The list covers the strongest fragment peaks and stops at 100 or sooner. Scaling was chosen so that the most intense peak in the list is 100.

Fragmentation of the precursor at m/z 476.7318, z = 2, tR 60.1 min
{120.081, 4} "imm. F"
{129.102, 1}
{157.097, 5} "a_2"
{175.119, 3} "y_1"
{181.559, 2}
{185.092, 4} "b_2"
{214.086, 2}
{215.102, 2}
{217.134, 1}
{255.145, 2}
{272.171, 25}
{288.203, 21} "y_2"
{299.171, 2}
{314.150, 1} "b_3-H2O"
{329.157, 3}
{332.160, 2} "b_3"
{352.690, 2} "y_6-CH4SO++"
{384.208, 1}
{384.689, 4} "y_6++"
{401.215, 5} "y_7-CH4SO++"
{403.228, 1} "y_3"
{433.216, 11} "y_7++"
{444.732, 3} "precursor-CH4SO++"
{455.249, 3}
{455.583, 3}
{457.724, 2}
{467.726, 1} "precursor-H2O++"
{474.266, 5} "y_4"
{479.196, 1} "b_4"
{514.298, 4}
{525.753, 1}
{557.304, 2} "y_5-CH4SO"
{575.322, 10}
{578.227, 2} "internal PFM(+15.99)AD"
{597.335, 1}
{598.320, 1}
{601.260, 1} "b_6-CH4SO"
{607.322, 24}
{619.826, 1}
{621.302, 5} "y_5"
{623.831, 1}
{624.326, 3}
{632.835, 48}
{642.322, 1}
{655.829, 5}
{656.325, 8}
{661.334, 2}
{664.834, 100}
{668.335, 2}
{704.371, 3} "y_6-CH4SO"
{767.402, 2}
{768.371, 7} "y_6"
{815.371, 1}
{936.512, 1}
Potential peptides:
  SPFM(+15.99)ADIR, probability 99%
Calculated mass: 951.4484 Da; Mass error: +0.7 ppm; Intensity explained: 26%; Bonds covered: 7 of 7; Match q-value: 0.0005; Species: Mus musculus; Precursor neutral mass: 951.449 Da; Cleavage: one end was not made by the enzyme; Residues the ladder does not order: none

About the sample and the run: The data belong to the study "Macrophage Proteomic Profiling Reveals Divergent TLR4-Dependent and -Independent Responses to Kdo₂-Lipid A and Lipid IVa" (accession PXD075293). This one is from Mus musculus. Immortalized mouse bone-marrow-derived macrophages were stimulated with hexa-acylated Kdo2-lipid A or tetra-acylated lipid IVa extracellularly, by transfection, or by Pam3CSK4 priming followed by transfection (non-canonical inflammasome stimulation), and profiled by label-free proteomics. These runs are a pilot comparing acyloxyacyl hydrolase (AOAH) knockout and wild-type macrophages under double stimulation with Kdo2-lipid A. Sample details: strain: immortalized bone-marrow-derived macrophages (iBMDM); material: cells; genotype: wild type; treatment: Pam3CSK4 priming then transfected Kdo2-lipid A (double stimulation); time: 6 h priming then 24 h transfection. Proteins were cut into peptides with trypsin. The fragmentation method was HCD, and the measurements were made on LTQ Orbitrap Elite.